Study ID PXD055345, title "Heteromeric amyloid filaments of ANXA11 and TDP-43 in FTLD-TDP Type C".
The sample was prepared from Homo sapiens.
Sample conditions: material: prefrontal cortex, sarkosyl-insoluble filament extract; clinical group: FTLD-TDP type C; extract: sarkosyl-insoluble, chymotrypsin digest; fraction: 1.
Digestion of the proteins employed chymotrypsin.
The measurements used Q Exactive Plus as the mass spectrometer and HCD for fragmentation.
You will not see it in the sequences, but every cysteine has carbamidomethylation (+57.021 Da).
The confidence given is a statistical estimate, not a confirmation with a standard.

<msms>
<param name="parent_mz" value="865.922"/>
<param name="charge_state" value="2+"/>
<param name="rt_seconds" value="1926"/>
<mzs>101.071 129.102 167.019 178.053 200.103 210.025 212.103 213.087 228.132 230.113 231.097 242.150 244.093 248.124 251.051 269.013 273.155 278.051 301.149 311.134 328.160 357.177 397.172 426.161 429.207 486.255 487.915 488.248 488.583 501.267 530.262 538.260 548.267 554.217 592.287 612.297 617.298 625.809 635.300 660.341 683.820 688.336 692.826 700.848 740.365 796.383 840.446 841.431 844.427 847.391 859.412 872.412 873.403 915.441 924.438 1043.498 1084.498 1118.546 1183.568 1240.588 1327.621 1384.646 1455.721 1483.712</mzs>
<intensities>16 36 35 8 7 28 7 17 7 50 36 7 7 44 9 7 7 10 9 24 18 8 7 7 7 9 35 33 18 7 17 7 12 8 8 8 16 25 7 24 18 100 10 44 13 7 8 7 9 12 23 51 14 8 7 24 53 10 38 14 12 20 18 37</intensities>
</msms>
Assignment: RASSQSAPSPDVGSGVQT - 99%
Theoretical neutral mass: 1729.8231 Da; Intensity explained: 57%; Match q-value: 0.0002; Species: Homo sapiens; Measured neutral mass: 1729.829 Da
Fragment annotation: 101.071 = imm(Q), 213.087 = int(PD), 228.132 = int(VQ), 230.113 = y2-H2O+, 231.097 = y2-NH3+, 248.124 = y2+, 301.149 = int(VGSG), 397.172 = int(PSPD), 530.262 = b5+, 548.267 = y6+, 592.287 = b12++, 617.298 = b6+, 660.341 = a7+, 683.820 = b15-H2O++, 688.336 = b7+, 692.826 = b15++, 844.427 = a9+, 859.412 = y9+, 872.412 = b9+, 1043.498 = y11+, 1084.498 = b11+, 1183.568 = b12+, 1240.588 = b13+, 1327.621 = b14+, 1384.646 = b15+, 1455.721 = a16+, 1483.712 = b16+